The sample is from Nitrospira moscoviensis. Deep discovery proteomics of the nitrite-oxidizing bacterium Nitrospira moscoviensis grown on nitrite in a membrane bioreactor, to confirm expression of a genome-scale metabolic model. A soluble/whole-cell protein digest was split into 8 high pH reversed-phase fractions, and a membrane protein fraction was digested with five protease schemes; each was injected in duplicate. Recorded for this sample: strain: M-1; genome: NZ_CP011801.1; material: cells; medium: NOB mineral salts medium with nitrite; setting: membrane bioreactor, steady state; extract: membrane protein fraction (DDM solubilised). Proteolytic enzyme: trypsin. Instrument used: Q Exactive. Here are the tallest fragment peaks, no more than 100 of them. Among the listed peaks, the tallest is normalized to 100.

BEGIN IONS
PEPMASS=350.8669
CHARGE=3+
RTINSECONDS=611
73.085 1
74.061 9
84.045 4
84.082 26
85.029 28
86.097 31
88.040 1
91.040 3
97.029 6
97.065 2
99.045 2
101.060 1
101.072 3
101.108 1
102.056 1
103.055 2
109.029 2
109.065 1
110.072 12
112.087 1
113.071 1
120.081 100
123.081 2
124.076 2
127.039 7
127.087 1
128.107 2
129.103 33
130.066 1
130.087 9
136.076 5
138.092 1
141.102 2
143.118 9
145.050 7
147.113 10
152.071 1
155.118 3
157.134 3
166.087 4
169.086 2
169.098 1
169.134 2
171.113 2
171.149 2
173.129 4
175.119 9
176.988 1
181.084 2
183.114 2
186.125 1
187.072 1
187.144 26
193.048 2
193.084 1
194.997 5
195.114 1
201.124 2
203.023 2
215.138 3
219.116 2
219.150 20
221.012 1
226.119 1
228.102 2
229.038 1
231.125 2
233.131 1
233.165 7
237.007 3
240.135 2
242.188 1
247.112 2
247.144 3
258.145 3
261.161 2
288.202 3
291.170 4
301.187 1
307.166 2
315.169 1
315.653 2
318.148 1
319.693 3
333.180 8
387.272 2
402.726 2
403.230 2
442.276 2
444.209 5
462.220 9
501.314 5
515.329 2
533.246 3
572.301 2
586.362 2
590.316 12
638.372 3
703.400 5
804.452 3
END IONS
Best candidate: FVTLKEGEK
Match confidence: 99%
Modifications: none; Molecular formula: C48H79N11O15; Monoisotopic mass: 1049.5757 Da; Error: +3.0 ppm; Bond coverage: 6 of 8; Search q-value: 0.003; From protein: Large ribosomal subunit protein uL23 (rplW, A0A0K2G9I7); Residues: 82-90; Neutral mass: 1049.579 Da; Specificity: one end was not made by the enzyme
Explained peaks: 120.081 = imm. F, 129.103 = y1-H2O, 86.097 = imm. L/I, 187.144 = int TL-CO, 84.082 = imm. K-NH3, 219.150 = a2, 590.316 = y5, 147.113 = y1, 130.087 = y1-NH3, 74.061 = y1 2+, 462.220 = y4, 333.180 = y3, 444.209 = y4-H2O, 703.400 = y6, 173.129 = int VT-CO, 84.045 = imm. E-H2O, 247.144 = b2, 804.452 = y7, 215.138 = int TL, 258.145 = y2-H2O, 183.114 = int VT-H2O, 201.124 = int VT, 572.301 = y5-H2O, 402.726 = y7 2+, 315.169 = y3-H2O, 102.056 = imm. E, 187.072 = int EG, 242.188 = int LK, 101.108 = imm. K, 130.066 = y2-NH3 2+